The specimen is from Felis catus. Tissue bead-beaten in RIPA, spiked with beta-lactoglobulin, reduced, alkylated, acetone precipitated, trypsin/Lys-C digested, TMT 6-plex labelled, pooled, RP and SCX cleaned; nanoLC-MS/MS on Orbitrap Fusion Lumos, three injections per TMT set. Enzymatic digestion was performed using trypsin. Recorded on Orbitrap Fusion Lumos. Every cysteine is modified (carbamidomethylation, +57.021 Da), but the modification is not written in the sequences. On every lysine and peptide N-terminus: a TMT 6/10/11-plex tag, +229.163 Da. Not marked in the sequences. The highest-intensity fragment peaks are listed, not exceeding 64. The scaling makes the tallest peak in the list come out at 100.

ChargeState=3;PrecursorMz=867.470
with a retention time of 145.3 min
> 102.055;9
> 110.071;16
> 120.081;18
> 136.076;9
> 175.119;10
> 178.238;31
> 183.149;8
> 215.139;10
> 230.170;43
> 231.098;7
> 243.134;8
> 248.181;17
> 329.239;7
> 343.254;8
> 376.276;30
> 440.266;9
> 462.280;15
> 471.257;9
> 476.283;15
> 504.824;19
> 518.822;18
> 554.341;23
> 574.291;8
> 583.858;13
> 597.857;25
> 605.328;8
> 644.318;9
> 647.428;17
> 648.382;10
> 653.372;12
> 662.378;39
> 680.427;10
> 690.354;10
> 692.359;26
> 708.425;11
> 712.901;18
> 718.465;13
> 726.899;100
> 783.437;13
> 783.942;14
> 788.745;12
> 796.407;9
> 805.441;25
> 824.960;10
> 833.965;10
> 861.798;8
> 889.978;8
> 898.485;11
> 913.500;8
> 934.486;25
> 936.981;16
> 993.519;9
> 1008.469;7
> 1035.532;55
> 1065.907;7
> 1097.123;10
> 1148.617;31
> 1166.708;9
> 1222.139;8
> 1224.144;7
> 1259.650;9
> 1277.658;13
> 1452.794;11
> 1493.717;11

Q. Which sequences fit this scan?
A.
* ERPIPTLASEEITELSETLSR [secure]

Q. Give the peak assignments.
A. b11++ = 726.899, y9+ = 1035.532, cleaved tag = 230.170, b10++ = 662.378, y10+ = 1148.617, y6+ = 692.359, y7+ = 805.441, y8+ = 934.486, b9++ = 597.857, b8++ = 554.341, b7++ = 518.822, b6++ = 462.280, y4+ = 476.283, b12++ isotope = 783.942, y11+ = 1277.658, b12++ = 783.437, b10-H2O++ = 653.372, b14++ = 898.485, b11+ = 1452.794, b4-NH3+ = 708.425, b13-H2O++ = 824.960, y1+ = 175.119, b13++ = 833.965, int(TL) = 215.139, y11-H2O+ = 1259.650, immonium E = 102.055, int(EI) = 243.134, y5+ = 605.328, b14-NH3++ = 889.978, p-NH3+++ = 861.798, int(TE) = 231.098

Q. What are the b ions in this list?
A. b6, b7, b8, b9, b10, b11, b12, b13 and b14.